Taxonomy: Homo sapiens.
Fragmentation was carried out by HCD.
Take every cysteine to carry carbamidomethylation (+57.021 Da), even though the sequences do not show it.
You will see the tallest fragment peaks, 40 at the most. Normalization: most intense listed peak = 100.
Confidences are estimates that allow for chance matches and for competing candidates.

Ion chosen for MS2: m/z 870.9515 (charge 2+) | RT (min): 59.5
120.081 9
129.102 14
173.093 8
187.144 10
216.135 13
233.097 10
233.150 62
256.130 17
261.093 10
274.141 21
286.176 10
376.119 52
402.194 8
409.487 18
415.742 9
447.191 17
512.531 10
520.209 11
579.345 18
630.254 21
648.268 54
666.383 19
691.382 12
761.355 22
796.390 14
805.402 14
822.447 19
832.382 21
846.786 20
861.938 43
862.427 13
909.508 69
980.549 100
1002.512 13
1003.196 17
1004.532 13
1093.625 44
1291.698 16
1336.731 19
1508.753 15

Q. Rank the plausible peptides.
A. {"SSVMDGAIASGVSKFATL": 0.99}

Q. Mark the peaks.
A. y2 at 233.15, y5 at 579.35, y6 at 666.38, y9 at 909.51, y10 at 980.55, y11 at 1093.63, y14 at 1336.73, b3 at 274.14, b5 at 520.21, b7 at 648.27, b8 at 761.36, b9 at 832.38, b16 at 1508.75, b17(2+) at 805.40, y3-H2O at 286.18, b3-H2O at 256.13, b7-H2O at 630.25, b17-H2O(2+) at 796.39, precursor-H2O(2+) at 861.94, precursor-NH3(2+) at 862.43, AT internal at 173.09, SK internal at 216.14, imm. F at 120.08

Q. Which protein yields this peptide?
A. WD repeat-containing protein 20 (WDR20, Q8TBZ3), residues 447 to 464.